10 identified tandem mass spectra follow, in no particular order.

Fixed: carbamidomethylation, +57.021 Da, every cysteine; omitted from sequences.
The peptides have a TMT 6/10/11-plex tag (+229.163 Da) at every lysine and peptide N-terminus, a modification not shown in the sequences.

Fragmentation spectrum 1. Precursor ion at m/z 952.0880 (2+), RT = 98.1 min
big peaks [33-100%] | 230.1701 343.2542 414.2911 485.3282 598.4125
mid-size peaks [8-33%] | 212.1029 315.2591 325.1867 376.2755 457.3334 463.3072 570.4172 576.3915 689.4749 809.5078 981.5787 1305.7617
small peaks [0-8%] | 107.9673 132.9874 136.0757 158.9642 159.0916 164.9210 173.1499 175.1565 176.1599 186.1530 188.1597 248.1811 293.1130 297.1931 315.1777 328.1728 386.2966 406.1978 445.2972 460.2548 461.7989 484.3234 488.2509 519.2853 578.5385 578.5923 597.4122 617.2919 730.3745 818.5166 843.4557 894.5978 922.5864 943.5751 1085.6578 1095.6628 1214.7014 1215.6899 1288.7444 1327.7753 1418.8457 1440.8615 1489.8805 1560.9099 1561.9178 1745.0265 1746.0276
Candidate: LAALPNIYELISK (99%)
Fragment annotation:
mz,ion
376.28,y1+
463.31,y2+
576.39,y3+
689.47,y4+
818.52,y5+
981.58,y6+
1305.76,y9+
1418.85,y10+
1489.88,y11+
1560.91,y12+
343.25,b1+
414.29,b2+
485.33,b3+
598.41,b4+
809.51,b6+
922.59,b7+
1085.66,b8+
1214.70,b9+
1327.78,b10+
1440.86,b11+
445.30,y2-H2O+
1288.74,y9-NH3+
315.26,a1+
386.30,a2+
457.33,a3+
570.42,a4+
894.60,a7+
943.58,precursor-NH3++
212.10,internal-PN
293.11,internal-YE
325.19,internal-LPN
406.20,internal-IYE
488.25,internal-PNIY
617.29,internal-PNIYE
730.37,internal-PNIYEL
136.08,immonium Y
230.17,tag ion
1561.92,y12+ isotope

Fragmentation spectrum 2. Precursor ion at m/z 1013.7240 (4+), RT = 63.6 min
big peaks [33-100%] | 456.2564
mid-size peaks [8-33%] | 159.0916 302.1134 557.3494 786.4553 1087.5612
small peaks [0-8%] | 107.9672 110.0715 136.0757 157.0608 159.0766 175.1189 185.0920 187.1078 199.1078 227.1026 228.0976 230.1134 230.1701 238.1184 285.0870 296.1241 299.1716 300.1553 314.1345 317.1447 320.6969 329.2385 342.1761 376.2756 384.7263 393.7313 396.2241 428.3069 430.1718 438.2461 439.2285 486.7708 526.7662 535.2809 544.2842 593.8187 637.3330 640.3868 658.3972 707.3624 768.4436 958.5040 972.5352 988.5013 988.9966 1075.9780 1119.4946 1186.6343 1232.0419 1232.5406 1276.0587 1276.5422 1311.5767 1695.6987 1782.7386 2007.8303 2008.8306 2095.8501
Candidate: VVETQWDVSSAASPESPEECARPEEPASPEDPPSR (90%)
Fragment annotation:
mz,ion
175.12,y1+
456.26,y4+
1232.04,y22++
329.24,b1+
428.31,b2+
557.35,b3+
658.40,b4+
786.46,b5+
972.54,b6+
1087.56,b7+
1186.63,b8+
342.18,y3-NH3+
438.25,y4-H2O+
439.23,y4-NH3+
640.39,b4-H2O+
768.44,b5-H2O+
159.08,internal-SA
185.09,internal-SP
187.11,internal-VS
199.11,internal-PE-CO
227.10,internal-PE
230.11,internal-TQ
296.12,internal-SPE-H2O
302.11,internal-WD
314.13,internal-SPE
317.14,internal-SSAA
430.17,internal-QWD
159.09,immonium W
230.17,tag ion
1232.54,y22++ isotope

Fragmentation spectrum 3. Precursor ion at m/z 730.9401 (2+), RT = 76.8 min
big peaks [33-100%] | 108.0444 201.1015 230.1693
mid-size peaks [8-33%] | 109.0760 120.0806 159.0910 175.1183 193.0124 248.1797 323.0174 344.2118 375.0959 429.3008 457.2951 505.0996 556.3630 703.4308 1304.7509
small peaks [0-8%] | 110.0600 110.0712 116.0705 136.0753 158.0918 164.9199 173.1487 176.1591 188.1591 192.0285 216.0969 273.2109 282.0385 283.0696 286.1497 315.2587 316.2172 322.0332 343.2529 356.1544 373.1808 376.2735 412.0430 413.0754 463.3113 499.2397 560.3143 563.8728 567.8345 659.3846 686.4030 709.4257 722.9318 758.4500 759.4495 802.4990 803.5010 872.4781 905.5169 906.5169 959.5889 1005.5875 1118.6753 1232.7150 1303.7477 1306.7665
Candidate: NLVFVVGLSQR (99%)
Fragment annotation:
mz,ion
175.12,y1+
560.31,y5+
659.38,y6+
758.45,y7+
905.52,y8+
344.21,b1+
457.30,b2+
556.36,b3+
703.43,b4+
802.50,b5+
158.09,y1-NH3+
286.15,y2-NH3+
373.18,y3-NH3+
686.40,b4-NH3+
316.22,a1+
429.30,a2+
120.08,immonium F
230.17,tag ion

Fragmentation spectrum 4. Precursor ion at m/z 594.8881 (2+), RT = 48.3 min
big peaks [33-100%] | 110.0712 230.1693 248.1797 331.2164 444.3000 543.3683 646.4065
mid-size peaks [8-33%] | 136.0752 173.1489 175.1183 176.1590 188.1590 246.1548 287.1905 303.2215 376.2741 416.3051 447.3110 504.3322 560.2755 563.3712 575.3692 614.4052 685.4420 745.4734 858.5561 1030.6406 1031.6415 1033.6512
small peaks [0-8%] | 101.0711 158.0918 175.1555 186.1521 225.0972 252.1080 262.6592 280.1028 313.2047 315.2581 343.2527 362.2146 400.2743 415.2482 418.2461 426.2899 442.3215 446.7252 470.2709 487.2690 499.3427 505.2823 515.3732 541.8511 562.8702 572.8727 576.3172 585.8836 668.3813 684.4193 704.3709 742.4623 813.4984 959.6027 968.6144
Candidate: TLVAAGAK (99%)
Fragment annotation:
mz,ion
376.27,y1+
447.31,y2+
504.33,y3+
575.37,y4+
646.41,y5+
745.47,y6+
858.56,y7+
331.22,b1+
444.30,b2+
543.37,b3+
614.41,b4+
685.44,b5+
742.46,b6+
813.50,b7+
426.29,b2-H2O+
303.22,a1+
416.31,a2+
515.37,a3+
585.88,precursor-H2O++
230.17,tag ion

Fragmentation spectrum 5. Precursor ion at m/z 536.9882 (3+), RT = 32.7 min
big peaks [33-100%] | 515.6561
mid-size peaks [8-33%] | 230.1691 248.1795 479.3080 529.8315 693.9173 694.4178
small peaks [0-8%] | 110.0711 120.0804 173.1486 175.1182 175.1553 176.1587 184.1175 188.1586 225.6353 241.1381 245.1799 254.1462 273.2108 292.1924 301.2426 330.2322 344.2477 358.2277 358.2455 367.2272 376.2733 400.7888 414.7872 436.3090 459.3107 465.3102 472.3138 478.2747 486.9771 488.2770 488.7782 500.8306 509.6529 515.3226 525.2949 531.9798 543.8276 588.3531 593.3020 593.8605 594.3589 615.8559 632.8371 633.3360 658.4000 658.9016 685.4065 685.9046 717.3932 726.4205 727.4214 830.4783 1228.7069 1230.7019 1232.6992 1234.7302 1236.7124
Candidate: QKLEEM(ox)K (90%)
Fragment annotation:
mz,ion
376.27,y1+
358.23,b1+
358.25,b2++
414.79,b3++
479.31,b4++
543.83,b5++
459.31,y2-CH4SO+
588.35,y3-CH4SO+
717.39,y4-CH4SO+
830.48,y5-CH4SO+
330.23,a1+
515.66,precursor-CH4SO+++
230.17,tag ion

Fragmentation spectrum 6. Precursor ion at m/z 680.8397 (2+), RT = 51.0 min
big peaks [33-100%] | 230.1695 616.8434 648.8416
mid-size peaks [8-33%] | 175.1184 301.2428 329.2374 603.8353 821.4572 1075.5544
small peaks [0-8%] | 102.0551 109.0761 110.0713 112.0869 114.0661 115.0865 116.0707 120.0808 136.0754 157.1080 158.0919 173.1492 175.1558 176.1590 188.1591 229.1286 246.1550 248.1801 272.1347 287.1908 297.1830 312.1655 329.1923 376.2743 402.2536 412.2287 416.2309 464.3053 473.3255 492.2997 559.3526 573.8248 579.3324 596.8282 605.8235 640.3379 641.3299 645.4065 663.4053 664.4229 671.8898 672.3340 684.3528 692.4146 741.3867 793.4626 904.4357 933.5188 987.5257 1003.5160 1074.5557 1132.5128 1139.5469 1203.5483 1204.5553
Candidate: VYSLEM(ox)M(ox)AR (99%)
Fragment annotation:
mz,ion
175.12,y1+
246.16,y2+
329.24,b1+
492.30,b2+
579.33,b3+
692.41,b4+
821.46,b5+
157.11,y1-H2O+
158.09,y1-NH3+
229.13,y2-NH3+
329.19,y3-CH4SO+
301.24,a1+
464.31,a2+
664.42,a4+
793.46,a5+
648.84,precursor-CH4SO++
672.33,precursor-NH3++
102.06,immonium E
112.09,immonium R-NH3
136.08,immonium Y
230.17,tag ion

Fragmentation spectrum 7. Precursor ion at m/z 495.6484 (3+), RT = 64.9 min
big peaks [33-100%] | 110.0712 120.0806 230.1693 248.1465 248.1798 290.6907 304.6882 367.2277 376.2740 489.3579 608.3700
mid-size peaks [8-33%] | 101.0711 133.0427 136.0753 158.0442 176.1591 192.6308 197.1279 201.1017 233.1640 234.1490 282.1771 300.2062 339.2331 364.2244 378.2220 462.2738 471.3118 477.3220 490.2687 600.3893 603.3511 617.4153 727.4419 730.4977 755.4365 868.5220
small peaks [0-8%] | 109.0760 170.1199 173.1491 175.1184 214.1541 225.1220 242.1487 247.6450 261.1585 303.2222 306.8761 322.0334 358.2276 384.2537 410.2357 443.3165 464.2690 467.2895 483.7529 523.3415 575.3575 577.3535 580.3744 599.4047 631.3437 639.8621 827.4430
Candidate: HQLFLQLK (99%)
Fragment annotation:
mz,ion
376.27,y1+
489.36,y2+
617.42,y3+
730.50,y4+
367.23,b1+
248.15,b2++
608.37,b3+
304.69,b3++
755.44,b4+
378.22,b4++
868.52,b5+
599.40,y3-H2O+
600.39,y3-NH3+
339.23,a1+
467.29,a2+
580.37,a3+
727.44,a4+
214.15,internal-QL-CO
233.16,internal-LF-CO
242.15,internal-QL
261.16,internal-LF
101.07,immonium Q
110.07,immonium H
120.08,immonium F
230.17,tag ion

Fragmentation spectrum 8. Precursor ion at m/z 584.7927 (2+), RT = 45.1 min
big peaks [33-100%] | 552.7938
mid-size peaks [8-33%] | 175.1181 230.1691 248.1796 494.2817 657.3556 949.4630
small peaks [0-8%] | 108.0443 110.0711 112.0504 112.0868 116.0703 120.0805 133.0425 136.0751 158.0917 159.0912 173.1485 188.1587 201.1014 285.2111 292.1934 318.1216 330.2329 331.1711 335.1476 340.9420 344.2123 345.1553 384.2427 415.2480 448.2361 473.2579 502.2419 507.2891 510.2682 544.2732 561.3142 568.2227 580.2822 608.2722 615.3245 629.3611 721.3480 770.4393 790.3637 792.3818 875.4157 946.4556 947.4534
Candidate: M(ox)ACLLCR (90%)
Fragment annotation:
mz,ion
175.12,y1+
335.15,y2+
561.31,y4+
792.38,y6+
448.24,b2+
608.27,b3+
721.35,b4+
158.09,y1-NH3+
318.12,y2-NH3+
384.24,b2-CH4SO+
544.27,b3-CH4SO+
657.36,b4-CH4SO+
770.44,b5-CH4SO+
552.79,precursor-CH4SO++
112.09,immonium R-NH3
133.04,immonium C(cam)
230.17,tag ion

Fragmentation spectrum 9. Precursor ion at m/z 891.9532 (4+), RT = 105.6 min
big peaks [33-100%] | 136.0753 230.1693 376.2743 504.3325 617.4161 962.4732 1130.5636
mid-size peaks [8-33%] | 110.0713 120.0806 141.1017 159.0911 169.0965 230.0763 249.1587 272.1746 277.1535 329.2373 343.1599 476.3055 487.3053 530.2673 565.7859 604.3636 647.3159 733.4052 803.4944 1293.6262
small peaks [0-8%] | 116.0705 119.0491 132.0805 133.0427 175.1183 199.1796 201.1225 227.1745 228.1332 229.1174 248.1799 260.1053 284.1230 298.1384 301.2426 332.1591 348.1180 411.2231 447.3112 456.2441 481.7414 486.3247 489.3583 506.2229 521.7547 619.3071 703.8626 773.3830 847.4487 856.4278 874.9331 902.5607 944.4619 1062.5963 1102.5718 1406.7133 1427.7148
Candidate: VFQENDPAYILNDLYISDYCVWIQK (99%)
Fragment annotation:
mz,ion
376.27,y1+
504.33,y2+
617.42,y3+
803.49,y4+
902.56,y5+
1062.60,y6+
1427.71,y9+
329.24,b1+
476.31,b2+
604.36,b3+
733.41,b4+
847.45,b5+
962.47,b6+
1130.56,b8+
1293.63,b9+
1406.71,b10+
486.32,y2-H2O+
487.31,y2-NH3+
944.46,b6-H2O+
301.24,a1+
1102.57,a8+
141.10,internal-PA-CO
169.10,internal-PA
199.18,internal-IL-CO
201.12,internal-IS
227.17,internal-IL
228.13,internal-LN
229.12,internal-DL
230.08,internal-ND
249.16,internal-YI-CO
260.11,internal-CV
277.15,internal-YI
284.12,internal-DPA
332.16,internal-PAY
343.16,internal-LND
456.24,internal-ILND
506.22,internal-NDLY
120.08,immonium F
133.04,immonium C(cam)
136.08,immonium Y
159.09,immonium W
230.17,tag ion

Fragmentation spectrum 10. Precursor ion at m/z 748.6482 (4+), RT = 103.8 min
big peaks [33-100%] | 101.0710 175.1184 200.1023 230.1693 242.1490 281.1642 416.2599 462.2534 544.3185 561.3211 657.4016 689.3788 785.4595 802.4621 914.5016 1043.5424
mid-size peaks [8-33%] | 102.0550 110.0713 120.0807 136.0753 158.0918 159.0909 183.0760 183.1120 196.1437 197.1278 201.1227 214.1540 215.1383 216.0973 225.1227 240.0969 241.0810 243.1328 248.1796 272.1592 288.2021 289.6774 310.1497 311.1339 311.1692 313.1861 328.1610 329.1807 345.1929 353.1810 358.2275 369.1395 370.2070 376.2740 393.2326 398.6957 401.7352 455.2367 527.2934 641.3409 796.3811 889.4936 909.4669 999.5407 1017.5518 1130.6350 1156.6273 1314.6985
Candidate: YCVQLSQIQSQISALEEQLQQIR (99%)
Fragment annotation:
mz,ion
175.12,y1+
288.20,y2+
416.26,y3+
544.32,y4+
657.40,y5+
785.46,y6+
914.50,y7+
1043.54,y8+
1156.63,y9+
1314.70,y11+
393.23,b1+
158.09,y1-NH3+
527.29,y4-NH3+
272.16,internal-ISA
311.17,internal-QLS-H2O
329.18,internal-QLS
370.21,internal-QIQ
101.07,immonium Q
102.06,immonium E
136.08,immonium Y
230.17,tag ion

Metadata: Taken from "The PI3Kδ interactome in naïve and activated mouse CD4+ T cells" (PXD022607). Species of origin: Mus musculus. Conditions of this sample: material: CD4+ T cell blasts; extract: streptavidin affinity purification; mixed: p110δ-AviTag vs control pull-down, unstimulated vs TCR-stimulated. Proteins were digested with trypsin. Precursors were fragmented using HCD; instrument: Q Exactive Plus.